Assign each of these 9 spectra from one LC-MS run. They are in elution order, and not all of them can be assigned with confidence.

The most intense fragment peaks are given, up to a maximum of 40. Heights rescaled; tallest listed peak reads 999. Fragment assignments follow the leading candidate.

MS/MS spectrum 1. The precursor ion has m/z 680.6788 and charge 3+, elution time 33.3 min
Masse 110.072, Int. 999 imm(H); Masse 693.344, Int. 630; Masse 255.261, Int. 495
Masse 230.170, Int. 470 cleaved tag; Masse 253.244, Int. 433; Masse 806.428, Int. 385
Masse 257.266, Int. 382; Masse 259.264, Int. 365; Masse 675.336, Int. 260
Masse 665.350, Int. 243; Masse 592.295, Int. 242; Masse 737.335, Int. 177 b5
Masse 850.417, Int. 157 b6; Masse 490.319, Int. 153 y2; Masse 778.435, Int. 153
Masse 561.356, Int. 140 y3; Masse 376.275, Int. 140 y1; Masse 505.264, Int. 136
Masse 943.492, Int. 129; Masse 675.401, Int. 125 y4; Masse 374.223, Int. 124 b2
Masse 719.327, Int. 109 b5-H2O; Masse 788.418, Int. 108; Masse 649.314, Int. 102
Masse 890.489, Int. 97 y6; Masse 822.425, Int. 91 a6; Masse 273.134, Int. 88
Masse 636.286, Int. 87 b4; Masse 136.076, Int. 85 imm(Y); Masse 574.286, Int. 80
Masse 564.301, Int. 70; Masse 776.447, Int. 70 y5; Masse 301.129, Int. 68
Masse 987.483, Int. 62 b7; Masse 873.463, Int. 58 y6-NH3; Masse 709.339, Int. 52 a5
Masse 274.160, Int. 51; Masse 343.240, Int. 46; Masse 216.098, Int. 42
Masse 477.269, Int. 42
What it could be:
1. (tmt)-GSM(ox)S(fo)TIHYNTNANK(tmt)	favoured, 80%

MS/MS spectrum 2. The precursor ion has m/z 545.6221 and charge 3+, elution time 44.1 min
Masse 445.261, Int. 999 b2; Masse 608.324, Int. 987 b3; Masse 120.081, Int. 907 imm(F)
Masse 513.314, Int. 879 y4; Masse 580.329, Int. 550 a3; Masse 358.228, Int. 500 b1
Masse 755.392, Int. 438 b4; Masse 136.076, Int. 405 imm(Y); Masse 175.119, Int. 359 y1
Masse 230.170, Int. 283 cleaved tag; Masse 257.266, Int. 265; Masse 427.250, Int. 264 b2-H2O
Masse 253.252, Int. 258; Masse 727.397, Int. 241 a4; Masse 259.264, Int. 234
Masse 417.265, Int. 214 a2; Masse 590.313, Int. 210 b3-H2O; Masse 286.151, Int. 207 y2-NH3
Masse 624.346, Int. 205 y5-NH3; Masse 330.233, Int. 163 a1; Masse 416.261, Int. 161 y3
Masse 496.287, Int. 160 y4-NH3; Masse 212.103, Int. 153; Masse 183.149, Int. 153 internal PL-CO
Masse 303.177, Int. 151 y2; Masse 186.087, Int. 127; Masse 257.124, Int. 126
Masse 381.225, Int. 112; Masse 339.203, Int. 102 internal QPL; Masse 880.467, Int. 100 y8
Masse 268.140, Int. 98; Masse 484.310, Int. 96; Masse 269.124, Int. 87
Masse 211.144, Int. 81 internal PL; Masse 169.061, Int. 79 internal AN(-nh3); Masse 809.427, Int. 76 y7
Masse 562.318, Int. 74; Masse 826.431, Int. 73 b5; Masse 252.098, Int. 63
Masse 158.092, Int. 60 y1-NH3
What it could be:
1. (tmt)-QSYFAN(-nh3)AQPLQR	uncertain, 40%
2. (tmt)-QSYFANAQ(-nh3)PLQR	outside chance, 35%
Same sequence; the site is what is uncertain.

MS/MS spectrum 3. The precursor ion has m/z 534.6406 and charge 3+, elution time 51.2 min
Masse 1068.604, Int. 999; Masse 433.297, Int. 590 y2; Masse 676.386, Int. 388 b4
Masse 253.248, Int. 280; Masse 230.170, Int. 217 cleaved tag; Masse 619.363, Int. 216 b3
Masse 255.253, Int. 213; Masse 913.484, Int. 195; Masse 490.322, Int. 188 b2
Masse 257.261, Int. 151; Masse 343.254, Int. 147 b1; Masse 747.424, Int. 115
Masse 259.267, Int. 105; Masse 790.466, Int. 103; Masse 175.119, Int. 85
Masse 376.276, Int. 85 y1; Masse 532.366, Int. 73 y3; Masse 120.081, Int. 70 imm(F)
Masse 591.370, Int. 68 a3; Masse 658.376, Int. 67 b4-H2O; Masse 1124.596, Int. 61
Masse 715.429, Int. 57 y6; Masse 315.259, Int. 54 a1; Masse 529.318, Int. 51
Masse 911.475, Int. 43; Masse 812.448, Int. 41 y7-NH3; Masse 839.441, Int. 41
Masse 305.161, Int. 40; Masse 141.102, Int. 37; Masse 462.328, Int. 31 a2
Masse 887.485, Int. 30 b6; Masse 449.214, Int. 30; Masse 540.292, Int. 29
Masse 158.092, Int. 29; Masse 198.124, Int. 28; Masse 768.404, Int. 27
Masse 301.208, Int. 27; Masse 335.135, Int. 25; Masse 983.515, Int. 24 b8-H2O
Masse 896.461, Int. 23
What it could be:
1. (tmt)-LFEGPNGGS(-h2o)VGK(tmt)	favoured, 75%

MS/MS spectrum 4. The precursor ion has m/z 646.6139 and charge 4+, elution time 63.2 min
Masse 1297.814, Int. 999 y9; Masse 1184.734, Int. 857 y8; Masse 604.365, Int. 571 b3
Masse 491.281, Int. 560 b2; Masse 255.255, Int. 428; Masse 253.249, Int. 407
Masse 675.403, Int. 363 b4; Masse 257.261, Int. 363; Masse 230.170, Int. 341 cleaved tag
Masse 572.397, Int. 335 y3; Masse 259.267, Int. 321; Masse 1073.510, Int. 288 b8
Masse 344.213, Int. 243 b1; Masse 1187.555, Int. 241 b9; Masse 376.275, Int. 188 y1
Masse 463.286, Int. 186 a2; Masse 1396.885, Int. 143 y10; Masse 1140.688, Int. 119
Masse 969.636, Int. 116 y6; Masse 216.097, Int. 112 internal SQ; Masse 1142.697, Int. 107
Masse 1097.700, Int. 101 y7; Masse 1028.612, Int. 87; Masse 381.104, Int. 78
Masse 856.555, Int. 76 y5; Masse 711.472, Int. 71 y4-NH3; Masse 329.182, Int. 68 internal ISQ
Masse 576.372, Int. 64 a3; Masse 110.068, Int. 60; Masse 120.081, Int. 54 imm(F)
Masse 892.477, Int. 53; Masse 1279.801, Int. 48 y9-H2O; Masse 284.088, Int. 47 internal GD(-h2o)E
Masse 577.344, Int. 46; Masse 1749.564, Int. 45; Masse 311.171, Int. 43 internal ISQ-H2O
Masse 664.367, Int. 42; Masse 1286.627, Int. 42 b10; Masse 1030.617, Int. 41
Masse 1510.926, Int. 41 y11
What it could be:
1. (tmt)-NFLAGD(-h2o)EDNVISQIQRPVK(tmt)	outside chance, 35%
2. (tmt)-NFLAGDED(-h2o)NVISQIQRPVK(tmt)	outside chance, 35%
3. (tmt)-NFLAGDE(-h2o)DNVISQIQRPVK(tmt)	outside chance, 20%
Same sequence; the site is what is uncertain.

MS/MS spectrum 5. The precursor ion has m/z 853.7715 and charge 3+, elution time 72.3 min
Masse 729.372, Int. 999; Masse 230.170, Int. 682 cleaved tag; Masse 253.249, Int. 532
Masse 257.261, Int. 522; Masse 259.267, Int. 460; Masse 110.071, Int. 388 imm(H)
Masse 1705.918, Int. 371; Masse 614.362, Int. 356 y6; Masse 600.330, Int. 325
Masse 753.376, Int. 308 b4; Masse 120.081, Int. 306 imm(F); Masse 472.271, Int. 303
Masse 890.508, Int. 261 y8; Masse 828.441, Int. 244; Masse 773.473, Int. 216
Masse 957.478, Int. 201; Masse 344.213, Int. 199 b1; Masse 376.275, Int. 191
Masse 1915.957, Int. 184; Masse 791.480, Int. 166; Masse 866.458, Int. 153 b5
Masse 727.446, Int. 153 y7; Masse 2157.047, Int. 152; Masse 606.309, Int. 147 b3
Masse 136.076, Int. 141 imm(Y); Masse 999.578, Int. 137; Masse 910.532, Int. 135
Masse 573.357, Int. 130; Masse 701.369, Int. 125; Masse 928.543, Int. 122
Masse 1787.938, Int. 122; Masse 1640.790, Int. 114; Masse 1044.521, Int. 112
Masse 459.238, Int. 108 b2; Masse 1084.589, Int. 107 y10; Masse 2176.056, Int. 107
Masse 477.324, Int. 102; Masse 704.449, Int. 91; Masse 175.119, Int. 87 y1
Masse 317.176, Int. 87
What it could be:
1. (tmt)-NDFFITGESYAGHYIPALASR isolated at M+1	secure, 99%
Formula: C115[13C]4H173N28[15N]O34 | Theoretical neutral mass: 2557.2804 Da | Matched intensity: 35% | Cleavages seen: 10 of 20 | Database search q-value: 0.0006 | Protein: Carboxypeptidase (KIW84_062920, A0A9D4W6B3) | Protein positions: 211-231 | Taxon: Pisum sativum

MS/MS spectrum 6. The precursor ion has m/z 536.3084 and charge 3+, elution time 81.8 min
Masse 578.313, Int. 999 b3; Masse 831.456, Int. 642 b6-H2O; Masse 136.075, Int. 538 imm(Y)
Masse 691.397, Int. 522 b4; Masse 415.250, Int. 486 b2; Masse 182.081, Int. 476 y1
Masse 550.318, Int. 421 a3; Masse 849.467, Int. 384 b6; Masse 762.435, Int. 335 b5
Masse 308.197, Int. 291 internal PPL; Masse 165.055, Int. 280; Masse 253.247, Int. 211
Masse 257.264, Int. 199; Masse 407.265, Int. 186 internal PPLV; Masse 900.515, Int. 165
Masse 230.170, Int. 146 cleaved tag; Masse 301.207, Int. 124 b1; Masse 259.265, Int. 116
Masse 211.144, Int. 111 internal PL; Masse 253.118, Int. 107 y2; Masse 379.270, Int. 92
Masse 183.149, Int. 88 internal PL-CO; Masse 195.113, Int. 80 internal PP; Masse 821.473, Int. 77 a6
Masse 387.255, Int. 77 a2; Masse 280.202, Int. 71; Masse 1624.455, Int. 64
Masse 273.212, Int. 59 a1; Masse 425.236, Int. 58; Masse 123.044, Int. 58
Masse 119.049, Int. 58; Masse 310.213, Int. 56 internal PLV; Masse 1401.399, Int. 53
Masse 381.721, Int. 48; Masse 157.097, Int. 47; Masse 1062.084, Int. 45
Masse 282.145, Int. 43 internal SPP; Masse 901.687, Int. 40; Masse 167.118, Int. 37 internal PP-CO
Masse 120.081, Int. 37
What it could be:
1. (tmt)-ANYLASPPLVVAY	secure, 99%
Formula: C74[13C]4H120N15[15N]O20 | Theoretical neutral mass: 1605.8969 Da | Matched intensity: 79% | Cleavages seen: 8 of 12 | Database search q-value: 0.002

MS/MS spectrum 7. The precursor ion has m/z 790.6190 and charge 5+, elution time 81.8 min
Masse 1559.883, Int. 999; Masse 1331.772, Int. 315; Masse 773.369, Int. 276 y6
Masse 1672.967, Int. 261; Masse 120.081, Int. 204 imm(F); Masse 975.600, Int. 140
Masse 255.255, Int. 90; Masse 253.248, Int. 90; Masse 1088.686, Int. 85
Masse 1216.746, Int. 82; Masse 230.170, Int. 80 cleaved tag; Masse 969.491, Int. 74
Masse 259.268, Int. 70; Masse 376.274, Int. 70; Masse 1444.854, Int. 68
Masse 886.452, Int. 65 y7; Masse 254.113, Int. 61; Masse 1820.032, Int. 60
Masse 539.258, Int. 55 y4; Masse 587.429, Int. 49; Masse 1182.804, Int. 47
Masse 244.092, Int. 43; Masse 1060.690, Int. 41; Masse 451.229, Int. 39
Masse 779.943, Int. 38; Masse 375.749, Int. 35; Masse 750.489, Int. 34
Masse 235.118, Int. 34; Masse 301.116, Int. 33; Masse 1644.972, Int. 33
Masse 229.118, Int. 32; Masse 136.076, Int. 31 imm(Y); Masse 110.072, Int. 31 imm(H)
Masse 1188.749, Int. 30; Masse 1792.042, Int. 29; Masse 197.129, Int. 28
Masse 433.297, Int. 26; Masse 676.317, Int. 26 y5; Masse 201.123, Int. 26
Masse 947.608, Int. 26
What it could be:
1. (tmt)-NPQLQDLDIFVN(deam)YVEIK(tmt)EGSLWLPHYNSR isolated at M+2	outside chance, 25%
2. (tmt)-N(deam)PQLQDLDIFVNYVEIK(tmt)EGSLWLPHYNSR isolated at M+2	outside chance, 15%
3. (tmt)-NPQLQDLDIFVNYVEIK(tmt)EGSLWLPHYNSR isolated at M+3	outside chance, 10%
4. (tmt)-NPQLQ(deam)DLDIFVNYVEIK(tmt)EGSLWLPHYNSR isolated at M+2	outside chance, 5%
Either deamidation, or the instrument picked a heavier isotope.

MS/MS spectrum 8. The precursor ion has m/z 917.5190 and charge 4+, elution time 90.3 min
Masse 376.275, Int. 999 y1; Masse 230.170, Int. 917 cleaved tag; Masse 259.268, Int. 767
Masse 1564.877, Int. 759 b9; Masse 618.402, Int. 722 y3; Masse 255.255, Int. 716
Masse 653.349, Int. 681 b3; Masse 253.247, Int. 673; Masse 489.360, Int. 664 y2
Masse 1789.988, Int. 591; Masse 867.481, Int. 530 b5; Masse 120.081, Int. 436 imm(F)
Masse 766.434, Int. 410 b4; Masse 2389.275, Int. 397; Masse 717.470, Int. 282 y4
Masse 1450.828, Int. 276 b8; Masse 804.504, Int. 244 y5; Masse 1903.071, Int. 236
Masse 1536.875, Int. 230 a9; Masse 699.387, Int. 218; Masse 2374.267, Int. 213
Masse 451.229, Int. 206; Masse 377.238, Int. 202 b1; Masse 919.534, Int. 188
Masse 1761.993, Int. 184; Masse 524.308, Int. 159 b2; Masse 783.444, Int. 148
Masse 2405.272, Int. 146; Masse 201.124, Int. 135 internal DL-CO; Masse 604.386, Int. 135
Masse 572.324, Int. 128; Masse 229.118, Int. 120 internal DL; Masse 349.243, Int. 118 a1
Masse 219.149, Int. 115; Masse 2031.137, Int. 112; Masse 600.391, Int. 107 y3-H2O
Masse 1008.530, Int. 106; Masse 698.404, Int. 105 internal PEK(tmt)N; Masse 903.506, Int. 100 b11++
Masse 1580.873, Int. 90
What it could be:
1. (tmt)-FFEITPEK(tmt)NLQLQDLDIFVNSVEIK(tmt)	favoured, 75%

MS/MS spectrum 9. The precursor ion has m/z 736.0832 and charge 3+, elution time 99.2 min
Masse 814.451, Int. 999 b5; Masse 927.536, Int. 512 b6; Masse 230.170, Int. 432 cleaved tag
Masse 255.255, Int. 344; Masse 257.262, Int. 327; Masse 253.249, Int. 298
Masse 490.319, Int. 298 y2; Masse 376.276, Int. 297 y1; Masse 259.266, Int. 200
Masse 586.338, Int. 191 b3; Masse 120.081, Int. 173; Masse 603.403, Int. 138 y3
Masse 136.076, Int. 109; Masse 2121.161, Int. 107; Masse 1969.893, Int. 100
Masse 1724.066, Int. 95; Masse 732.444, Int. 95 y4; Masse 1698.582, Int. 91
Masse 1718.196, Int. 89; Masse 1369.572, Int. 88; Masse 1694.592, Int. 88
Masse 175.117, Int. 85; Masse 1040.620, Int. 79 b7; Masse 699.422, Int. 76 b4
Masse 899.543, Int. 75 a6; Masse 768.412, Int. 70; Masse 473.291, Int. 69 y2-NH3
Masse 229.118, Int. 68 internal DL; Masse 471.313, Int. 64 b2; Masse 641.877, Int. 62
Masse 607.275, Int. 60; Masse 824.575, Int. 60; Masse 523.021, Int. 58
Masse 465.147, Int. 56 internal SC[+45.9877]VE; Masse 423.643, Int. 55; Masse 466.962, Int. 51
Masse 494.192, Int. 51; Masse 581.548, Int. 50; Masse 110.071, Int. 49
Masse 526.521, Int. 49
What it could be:
1. [+229.1629]-LQDLDILVSC[+45.9877]VEINK[+229.1629]	probable, 90%

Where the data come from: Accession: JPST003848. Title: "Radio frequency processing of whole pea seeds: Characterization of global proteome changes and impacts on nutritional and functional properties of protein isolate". The biological material was derived from Lathyrus oleraceus subsp. oleraceus. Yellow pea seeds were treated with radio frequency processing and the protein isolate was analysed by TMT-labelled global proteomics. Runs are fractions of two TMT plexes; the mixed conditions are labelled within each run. The sample: material: seed protein isolate. The sample was digested using trypsin. Note that the instrument was Q Exactive.